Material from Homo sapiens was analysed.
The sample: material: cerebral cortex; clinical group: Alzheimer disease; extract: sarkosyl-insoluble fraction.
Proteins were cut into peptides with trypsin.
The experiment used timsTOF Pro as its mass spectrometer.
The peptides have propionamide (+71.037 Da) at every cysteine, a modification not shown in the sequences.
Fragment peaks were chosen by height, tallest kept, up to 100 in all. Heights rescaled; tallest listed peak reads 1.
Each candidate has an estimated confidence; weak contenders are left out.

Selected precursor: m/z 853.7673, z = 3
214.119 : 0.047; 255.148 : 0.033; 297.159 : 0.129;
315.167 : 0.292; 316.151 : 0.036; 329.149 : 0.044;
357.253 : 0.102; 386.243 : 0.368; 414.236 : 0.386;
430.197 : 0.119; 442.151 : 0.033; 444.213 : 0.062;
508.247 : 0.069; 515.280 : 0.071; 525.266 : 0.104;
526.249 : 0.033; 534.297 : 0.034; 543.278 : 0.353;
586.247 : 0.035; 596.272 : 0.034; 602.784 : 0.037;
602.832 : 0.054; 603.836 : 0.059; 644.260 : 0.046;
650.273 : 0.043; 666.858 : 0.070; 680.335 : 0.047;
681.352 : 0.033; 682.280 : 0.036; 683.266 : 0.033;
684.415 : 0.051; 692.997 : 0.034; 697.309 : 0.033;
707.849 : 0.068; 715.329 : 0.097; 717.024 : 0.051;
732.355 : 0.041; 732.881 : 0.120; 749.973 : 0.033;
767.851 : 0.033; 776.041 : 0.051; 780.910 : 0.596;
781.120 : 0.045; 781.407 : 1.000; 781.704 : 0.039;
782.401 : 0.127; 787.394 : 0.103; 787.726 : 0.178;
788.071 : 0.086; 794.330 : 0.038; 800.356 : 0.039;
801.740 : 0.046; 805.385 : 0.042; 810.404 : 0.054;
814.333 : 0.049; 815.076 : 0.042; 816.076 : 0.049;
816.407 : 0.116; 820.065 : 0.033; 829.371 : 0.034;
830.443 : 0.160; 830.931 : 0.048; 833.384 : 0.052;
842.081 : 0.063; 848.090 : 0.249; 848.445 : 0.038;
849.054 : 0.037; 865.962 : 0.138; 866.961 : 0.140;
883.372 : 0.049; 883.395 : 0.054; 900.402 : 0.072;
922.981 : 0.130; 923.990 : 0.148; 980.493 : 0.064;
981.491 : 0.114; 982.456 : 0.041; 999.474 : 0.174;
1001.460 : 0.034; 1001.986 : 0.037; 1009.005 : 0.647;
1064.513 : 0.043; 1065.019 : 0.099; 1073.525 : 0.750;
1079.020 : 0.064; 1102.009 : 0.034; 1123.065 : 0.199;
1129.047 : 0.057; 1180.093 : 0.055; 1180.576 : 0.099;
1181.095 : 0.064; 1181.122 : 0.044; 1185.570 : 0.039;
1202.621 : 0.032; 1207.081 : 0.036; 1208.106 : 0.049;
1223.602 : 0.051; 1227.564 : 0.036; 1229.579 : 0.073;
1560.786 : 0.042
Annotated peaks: 357.25 -> y3 +PLK | 534.30 -> y9 2+ | 602.83 -> y10 2+ +H | 666.86 -> y11 2+ +Q | 1560.79 -> y13 +PM | 780.91 -> y13 2+ | 830.44 -> y14 2+ +V | 865.96 -> y15 2+ +A | 922.98 -> y16 2+ +N | 980.49 -> y17 2+ +D | 1009.01 -> y18 2+ +G | 1073.53 -> y19 2+ +E | 1123.07 -> y20 2+ +V | 1180.09 -> y21 2+ +N | 1223.60 -> y22 2+ +S | 315.17 -> b3 +LSN | 414.24 -> b4 +V | 543.28 -> b5 +E | 715.33 -> b7 +GD | 829.37 -> b8 +N | 900.40 -> b9 +A | 999.47 -> b10 +V | 1227.56 -> b12 +PM | 1102.01 -> b20 2+ | 1207.08 -> b22 2+ +PL | 1064.51 -> y19-H2O 2+ | 1065.02 -> y19-NH3 2+ | 297.16 -> b3-H2O | 525.27 -> b5-H2O | 526.25 -> b5-NH3 | 697.31 -> b7-H2O | 883.37 -> b9-NH3 | 982.46 -> b10-NH3 | 386.24 -> a4 | 515.28 -> a5 | 848.09 -> p-NH3 3+ | 214.12 -> internal NV | 781.41 -> y13 2+ 13C
Possible sequences:
- LSNVEGDNAVPMQHNNRPTQPLK | high, 99%
Error: +5.5 ppm
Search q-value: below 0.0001
Neutral mass: 2558.280 Da
Specificity: one end was not made by the enzyme
Order taken from the database: P11-M12, N15-Q20, P21-L22